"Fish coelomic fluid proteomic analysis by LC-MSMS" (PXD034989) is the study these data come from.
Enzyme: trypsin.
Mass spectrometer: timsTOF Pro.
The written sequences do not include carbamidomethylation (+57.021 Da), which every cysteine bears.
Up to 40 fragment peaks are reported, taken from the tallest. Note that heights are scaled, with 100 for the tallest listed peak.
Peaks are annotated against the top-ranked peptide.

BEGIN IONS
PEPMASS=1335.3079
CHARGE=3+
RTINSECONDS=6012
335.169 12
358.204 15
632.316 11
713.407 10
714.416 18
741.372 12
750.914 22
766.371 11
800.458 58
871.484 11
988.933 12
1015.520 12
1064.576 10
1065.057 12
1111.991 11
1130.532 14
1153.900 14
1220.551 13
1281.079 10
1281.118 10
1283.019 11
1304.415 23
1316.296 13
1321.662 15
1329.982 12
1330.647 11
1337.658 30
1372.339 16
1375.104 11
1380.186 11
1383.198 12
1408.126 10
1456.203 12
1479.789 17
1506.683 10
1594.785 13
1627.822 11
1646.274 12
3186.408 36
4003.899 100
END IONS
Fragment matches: y6 (713.407); y7 (800.458); y8 (871.484); y15^2+ (750.914); y20^2+ (1064.576); y30^2+ (1627.822); y36^3+ (1316.296); b30-H2O (3186.408); parent (4003.899)
Rank 1: GCSQPGYYGLYANM[+15.9949]ANLVDWVQGVVTTATASPVLEQK (confidence 60%) / something unlisted (confidence 40%)